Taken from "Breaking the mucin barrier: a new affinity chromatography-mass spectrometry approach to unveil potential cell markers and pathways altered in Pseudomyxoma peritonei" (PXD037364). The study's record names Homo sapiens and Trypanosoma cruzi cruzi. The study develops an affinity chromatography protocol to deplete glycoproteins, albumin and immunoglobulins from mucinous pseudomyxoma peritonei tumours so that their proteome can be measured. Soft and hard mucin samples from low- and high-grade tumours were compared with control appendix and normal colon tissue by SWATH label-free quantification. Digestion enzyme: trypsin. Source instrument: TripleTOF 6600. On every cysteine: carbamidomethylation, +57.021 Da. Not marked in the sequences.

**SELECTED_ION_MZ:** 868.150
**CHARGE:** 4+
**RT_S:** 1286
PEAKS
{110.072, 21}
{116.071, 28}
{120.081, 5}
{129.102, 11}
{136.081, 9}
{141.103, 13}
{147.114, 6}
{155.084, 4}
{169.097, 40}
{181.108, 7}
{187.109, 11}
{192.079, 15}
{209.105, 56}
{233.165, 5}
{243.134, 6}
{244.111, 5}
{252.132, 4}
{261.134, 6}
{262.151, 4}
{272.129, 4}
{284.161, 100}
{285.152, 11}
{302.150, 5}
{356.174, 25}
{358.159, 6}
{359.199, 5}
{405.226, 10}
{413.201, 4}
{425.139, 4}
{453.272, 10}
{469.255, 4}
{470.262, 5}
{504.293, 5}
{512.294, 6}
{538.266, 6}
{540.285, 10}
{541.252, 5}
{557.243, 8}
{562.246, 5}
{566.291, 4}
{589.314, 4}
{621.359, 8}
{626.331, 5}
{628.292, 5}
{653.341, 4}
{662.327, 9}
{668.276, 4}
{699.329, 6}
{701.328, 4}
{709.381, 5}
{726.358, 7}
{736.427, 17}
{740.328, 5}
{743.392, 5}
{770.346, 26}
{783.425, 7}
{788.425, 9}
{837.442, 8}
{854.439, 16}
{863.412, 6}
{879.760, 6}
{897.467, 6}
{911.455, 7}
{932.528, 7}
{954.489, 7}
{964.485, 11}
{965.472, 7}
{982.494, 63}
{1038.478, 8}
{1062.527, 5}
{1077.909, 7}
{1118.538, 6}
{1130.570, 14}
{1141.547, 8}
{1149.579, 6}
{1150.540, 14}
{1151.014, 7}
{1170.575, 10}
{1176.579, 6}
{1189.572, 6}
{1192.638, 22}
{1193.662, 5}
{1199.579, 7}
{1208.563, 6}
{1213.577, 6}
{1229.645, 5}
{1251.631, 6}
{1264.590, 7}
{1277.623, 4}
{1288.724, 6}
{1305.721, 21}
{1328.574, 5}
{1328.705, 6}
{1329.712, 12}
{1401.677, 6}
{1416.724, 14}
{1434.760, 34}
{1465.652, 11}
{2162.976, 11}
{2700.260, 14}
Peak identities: 262.151 y2, 512.294 y4, 1213.577 y9, 1328.574 y10, 1465.652 y11, 1038.478 y17^2, 2162.976 y18, 2700.260 y23, 209.105 b2, 356.174 b3, 469.255 b4, 770.346 b7, 1170.575 b11, 1149.579 y9-CH4SO, 1264.590 y21-H2O^2, 181.108 a2, 302.150 int PGF, 110.072 immonium H, 120.081 immonium F
Best candidate: AHFLDADPGFVHSDGTISHHDM[+15.9949]YDYLHLSR - 90%
Modified residues: oxidation on M22
Elemental formula: C154H217N43O48S
Calculated mass: 3468.5582 Da
Intensity explained: 22%
Cleavages seen: 12 of 29
Protein match: Platelet-activating factor acetylhydrolase IB subunit alpha1 (PAFAH1B3, Q15102)
Location: 169-198
Organism: Homo sapiens